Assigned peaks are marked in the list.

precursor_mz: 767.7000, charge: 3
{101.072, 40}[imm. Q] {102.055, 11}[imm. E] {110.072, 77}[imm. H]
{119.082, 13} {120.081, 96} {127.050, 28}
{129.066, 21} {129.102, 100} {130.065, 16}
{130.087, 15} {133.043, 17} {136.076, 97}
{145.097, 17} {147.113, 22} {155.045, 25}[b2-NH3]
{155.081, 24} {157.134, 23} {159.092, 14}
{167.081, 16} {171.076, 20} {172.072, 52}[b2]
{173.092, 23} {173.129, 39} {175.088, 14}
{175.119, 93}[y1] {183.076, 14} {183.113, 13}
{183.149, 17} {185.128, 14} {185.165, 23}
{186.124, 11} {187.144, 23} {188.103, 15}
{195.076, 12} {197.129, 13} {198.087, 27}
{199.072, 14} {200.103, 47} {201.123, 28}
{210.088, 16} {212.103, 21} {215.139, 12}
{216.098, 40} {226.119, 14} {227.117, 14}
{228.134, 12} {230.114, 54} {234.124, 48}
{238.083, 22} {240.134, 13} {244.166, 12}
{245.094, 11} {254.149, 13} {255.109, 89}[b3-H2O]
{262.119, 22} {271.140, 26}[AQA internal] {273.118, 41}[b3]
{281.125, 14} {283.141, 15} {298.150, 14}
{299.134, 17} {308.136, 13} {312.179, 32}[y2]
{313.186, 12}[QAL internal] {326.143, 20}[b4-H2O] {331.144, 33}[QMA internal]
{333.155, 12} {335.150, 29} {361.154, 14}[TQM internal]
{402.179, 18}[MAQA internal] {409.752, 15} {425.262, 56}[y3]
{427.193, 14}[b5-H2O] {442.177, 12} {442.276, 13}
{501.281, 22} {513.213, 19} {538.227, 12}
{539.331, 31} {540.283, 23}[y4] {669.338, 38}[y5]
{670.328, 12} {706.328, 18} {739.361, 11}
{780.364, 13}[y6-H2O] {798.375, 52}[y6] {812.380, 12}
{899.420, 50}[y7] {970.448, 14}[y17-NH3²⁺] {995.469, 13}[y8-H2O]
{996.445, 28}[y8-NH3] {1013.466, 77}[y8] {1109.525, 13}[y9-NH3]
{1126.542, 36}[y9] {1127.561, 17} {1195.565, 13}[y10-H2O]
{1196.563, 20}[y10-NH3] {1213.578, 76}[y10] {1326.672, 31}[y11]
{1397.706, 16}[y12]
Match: GNTATQMAQALSLNTEEDIHR isolated at M+1
Reliability: 45%
Runners-up: GNTATQ[Deamidated]MAQALSLNTEEDIHR - 25%; GNTATQMAQ[Deamidated]ALSLNTEEDIHR - 25%
Source protein: Serpin B9 (SERPINB9, P50453)
Species: Homo sapiens
Neutral mass: 2300.078 Da (M+1 peak)

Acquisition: Sample species: Homo sapiens. enzyme=trypsin. Peptide fragmentation: HCD.